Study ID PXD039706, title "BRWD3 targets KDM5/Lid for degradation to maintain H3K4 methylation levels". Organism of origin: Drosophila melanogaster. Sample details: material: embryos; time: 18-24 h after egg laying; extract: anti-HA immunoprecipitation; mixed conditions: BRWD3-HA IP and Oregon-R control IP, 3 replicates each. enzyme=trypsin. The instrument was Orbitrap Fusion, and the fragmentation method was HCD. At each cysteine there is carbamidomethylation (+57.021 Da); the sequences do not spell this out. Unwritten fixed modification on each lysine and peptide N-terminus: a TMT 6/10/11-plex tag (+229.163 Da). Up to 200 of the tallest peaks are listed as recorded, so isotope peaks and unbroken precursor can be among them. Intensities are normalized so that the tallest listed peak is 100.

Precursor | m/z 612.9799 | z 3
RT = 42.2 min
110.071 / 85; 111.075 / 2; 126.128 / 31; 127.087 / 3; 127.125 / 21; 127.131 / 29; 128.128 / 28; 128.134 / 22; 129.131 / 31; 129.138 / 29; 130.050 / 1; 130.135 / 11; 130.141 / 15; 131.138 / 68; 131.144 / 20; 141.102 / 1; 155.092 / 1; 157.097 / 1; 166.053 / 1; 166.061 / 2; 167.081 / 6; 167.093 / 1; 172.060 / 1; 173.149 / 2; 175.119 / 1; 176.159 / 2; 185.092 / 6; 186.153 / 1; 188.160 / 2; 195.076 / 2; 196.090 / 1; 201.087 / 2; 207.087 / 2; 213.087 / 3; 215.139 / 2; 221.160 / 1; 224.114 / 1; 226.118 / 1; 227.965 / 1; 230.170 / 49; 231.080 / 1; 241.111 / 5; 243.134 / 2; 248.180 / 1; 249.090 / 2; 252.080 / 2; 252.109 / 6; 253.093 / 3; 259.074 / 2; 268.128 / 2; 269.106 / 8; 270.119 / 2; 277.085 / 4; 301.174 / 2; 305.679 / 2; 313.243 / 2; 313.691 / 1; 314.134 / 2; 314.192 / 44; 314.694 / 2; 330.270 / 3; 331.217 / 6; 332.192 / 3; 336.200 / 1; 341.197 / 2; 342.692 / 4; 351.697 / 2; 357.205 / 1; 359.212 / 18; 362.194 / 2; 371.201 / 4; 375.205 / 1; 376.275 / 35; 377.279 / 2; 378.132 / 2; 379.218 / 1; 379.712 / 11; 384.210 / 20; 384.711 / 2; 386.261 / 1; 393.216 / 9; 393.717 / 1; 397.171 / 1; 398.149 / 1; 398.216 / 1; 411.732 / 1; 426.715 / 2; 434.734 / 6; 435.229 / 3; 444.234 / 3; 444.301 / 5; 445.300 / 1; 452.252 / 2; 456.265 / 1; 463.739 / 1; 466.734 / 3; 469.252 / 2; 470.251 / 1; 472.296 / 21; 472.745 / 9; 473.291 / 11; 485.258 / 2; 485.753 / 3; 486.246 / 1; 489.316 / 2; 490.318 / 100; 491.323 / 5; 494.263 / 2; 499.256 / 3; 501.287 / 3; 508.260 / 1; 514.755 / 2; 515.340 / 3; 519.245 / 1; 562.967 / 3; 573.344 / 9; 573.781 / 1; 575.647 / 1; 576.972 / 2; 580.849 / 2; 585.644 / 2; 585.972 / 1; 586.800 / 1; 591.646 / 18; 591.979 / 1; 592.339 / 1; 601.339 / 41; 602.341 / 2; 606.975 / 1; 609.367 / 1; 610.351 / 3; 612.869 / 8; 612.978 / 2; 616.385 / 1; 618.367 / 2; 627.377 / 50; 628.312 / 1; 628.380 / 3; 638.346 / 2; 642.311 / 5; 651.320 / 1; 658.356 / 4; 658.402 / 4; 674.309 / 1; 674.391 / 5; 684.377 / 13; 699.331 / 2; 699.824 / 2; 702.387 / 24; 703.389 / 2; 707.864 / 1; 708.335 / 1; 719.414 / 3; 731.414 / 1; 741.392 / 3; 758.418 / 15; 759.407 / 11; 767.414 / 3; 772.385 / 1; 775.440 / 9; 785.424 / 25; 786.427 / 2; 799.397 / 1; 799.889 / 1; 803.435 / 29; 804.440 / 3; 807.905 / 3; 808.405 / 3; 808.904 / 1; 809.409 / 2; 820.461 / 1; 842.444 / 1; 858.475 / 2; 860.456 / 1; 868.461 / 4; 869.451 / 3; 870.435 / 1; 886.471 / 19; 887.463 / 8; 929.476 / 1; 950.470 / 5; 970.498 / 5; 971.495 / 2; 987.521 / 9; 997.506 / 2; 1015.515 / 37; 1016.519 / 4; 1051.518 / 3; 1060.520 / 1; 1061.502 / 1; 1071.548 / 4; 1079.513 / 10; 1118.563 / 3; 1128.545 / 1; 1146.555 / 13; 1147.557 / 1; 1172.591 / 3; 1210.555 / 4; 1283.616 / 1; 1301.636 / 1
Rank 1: EIETTM[Oxidation]EMHNK
Confidence: 99%
Alternative assignments: none in contention
Precursor mass error: +0.8 ppm | Share of listed intensity explained: 80% | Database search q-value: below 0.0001 | Neutral mass: 1835.918 Da
Peaks accounted for:
110.071 imm(H)
111.075 imm(H) isotope
126.128 tag reporter
127.125 tag reporter
127.131 tag reporter
128.128 tag reporter
128.134 tag reporter
129.131 tag reporter
129.138 tag reporter
130.135 tag reporter
130.141 tag reporter
131.138 tag reporter
131.144 tag reporter
215.139 IE-CO internal
224.114 HN-CO internal
230.170 cleaved tag
231.080 TM[Oxidation]-H2O internal
241.111 MH-CO internal
243.134 IE internal
249.090 TM[Oxidation] internal
252.109 HN internal
259.074 M[Oxidation]E-H2O internal
269.106 MH internal
277.085 M[Oxidation]E internal
305.679 y3-NH3 2+
314.192 y3 2+
314.694 y3 2+ isotope
331.217 a1
359.212 b1
371.201 y4-NH3 2+
376.275 y1
377.279 y1 isotope
378.132 TM[Oxidation]E internal
379.712 y4 2+
398.149 EMH internal
435.229 y5-H2O 2+
444.234 y5 2+
444.301 a2
445.300 a2 isotope
472.296 b2
473.291 y2-NH3
490.318 y2
491.323 y2 isotope
573.344 a3
591.646 prec-CH4SO 3+
591.979 prec-CH4SO 3+ isotope
601.339 b3
602.341 b3 isotope
606.975 prec-H2O 3+
609.367 y3-H2O
610.351 y3-NH3
612.978 prec 3+
627.377 y3
628.380 y3 isotope
674.309 b9 2+
674.391 a4
684.377 b4-H2O
702.387 b4
703.389 b4 isotope
741.392 y4-NH3
758.418 y4
775.440 a5
785.424 b5-H2O
786.427 b5-H2O isotope
803.435 b5
804.440 b5 isotope
869.451 y5-H2O
870.435 y5-NH3
886.471 b6-CH4SO
887.463 y5
950.470 b6
970.498 y6-CH4SO
971.495 y6-CH4SO isotope
1015.515 b7-CH4SO
1016.519 b7-CH4SO isotope
1051.518 a7
1061.502 b7-H2O
1071.548 y7-CH4SO
1079.513 b7
1146.555 b8-CH4SO
1147.557 b8-CH4SO isotope
1172.591 y8-CH4SO
1210.555 b8
1283.616 b9-CH4SO
1301.636 y9-CH4SO